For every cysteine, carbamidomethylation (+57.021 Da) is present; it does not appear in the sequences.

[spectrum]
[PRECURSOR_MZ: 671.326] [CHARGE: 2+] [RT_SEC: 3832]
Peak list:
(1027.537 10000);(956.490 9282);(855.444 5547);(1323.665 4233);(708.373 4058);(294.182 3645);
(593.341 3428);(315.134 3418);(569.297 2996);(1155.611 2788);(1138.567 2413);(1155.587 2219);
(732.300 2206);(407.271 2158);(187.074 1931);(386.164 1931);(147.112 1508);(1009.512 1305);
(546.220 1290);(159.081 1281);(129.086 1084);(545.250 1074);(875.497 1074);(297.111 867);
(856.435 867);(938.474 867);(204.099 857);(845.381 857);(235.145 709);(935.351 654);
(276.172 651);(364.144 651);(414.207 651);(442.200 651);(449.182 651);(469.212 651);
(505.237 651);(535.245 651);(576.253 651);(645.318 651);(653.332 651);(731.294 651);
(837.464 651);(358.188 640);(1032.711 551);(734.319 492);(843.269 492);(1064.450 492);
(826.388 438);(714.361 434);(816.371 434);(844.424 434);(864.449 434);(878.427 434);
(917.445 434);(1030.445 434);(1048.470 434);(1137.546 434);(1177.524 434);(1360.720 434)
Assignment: GEQATFDWLFK
Estimated probability: 0.99
Could also be: none
Observed mass: 1340.637 Da; Order not shown by the fragments: G1-E2
Labelled peaks: 147.112 -> y(1), 187.074 -> b(2), 276.172 -> y(2)-H2O, 294.182 -> y(2), 315.134 -> b(3), 386.164 -> b(4), 407.271 -> y(3), 449.182 -> internal FDW, 469.212 -> b(5)-H2O, 569.297 -> y(9)-H2O++, 593.341 -> y(4), 708.373 -> y(5), 731.294 -> b(7)-H2O, 855.444 -> y(6), 938.474 -> y(7)-H2O, 956.490 -> y(7), 1009.512 -> y(8)-H2O, 1027.537 -> y(8), 1030.445 -> b(9)-H2O, 1048.470 -> b(9), 1138.567 -> y(9)-NH3, 1155.587 -> y(9), 1177.524 -> b(10)-H2O

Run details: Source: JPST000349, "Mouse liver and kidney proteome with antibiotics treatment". organism=Mus musculus. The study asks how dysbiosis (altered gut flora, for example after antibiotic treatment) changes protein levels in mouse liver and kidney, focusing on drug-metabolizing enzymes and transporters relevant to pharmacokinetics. The protease here was trypsin. These spectra were measured on TripleTOF 5600.